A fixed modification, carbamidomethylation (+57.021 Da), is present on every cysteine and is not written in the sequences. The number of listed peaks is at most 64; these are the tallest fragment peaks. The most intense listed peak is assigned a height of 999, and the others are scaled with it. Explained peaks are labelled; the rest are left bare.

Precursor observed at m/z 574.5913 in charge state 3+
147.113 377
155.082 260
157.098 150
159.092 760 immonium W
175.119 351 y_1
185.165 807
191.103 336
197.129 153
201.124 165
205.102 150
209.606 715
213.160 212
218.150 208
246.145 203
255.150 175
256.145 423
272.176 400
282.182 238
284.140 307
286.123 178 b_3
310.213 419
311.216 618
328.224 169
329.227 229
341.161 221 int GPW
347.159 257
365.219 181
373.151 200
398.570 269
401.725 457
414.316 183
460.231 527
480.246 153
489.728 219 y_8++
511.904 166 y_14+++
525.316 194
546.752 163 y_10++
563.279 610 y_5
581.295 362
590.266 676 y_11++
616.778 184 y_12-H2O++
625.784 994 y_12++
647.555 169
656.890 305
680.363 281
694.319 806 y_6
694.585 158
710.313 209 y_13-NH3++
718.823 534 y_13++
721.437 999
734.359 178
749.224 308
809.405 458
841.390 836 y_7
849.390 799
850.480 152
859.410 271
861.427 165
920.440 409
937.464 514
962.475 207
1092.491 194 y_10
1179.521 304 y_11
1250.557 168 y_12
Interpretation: MGPWASGGHFMSTAER
Probability: 0.99
Lower-ranked matches: none found
Modified residues: none; Molecular formula: C74H108N22O22S2; Matched intensity: 34%; Cleavages seen: 10 of 15; Observed mass: 1720.752 Da

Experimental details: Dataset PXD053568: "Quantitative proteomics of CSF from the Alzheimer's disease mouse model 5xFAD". Source species: Mus musculus. The study tests how amyloid pathology in the 5xFAD Alzheimer's disease mouse model changes the cerebrospinal fluid proteome, using an improved CSF collection method. CSF from 7-month-old 5xFAD mice and wild-type littermates (n = 5 each) was analysed by label-free LC-MS/MS with both data-dependent and data-independent acquisition. The sample: material: cerebrospinal fluid. The digestion used trypsin. Acquisition details: instrument Q Exactive HF, fragmentation HCD.